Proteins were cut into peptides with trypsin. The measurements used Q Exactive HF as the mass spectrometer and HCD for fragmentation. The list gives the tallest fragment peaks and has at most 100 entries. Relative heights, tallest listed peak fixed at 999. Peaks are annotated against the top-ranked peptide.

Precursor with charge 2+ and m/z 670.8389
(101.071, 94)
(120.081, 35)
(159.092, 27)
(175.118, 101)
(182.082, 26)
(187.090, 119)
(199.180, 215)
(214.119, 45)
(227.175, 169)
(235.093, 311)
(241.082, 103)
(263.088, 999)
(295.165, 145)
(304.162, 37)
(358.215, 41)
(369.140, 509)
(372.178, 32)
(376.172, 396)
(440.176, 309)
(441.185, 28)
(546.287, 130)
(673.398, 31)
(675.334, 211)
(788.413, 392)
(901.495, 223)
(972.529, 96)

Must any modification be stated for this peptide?
Yes (cyclisation to pyroglutamate on the N-terminus).

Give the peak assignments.
175.118 y1 +R; 304.162 y2 +E; 546.287 y4 +EI; 675.334 y5 +E; 788.413 y6 +L; 901.495 y7 +L; 972.529 y8 +A; 241.082 b2 +[Gln->pyro-Glu]-QE; 369.140 b3 +Q; 440.176 b4 +A; 199.180 internal LL-CO; 227.175 internal LL; 372.178 internal LEE; 101.071 immonium Q

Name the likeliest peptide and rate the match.
[Gln->pyro-Glu]-QEQALLEEIER (high)